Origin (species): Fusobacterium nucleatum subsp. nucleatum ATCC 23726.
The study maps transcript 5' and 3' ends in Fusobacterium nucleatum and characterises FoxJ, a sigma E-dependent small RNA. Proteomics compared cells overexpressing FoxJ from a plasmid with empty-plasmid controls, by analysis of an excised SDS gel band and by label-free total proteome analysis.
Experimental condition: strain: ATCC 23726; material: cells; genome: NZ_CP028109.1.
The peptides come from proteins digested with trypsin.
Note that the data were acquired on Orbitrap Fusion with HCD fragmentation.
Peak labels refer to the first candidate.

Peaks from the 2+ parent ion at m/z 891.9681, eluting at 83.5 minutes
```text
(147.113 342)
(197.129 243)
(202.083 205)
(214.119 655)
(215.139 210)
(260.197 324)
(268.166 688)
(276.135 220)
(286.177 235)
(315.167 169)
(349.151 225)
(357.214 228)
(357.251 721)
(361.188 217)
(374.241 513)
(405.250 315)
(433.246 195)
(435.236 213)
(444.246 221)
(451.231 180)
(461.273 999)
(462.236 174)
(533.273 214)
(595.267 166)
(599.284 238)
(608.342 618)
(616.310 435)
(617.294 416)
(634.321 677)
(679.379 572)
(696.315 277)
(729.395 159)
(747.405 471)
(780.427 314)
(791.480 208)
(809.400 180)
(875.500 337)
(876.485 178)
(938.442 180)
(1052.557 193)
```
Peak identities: y1 +K at 147.113; y2 +L at 260.197; y3 +P at 357.251; y7 at 791.480; y9 +TC[Carbamidomethyl] at 1052.557; b2 +VN at 214.119; b3 +F at 361.188
Candidate sequences:
1. VNFQELTC[Carbamidomethyl]PTHVPLK - 50%
2. VNFQELTC[Carbamidomethyl]PTHVPIK - 50%
These differ only by I and L, which have the same mass.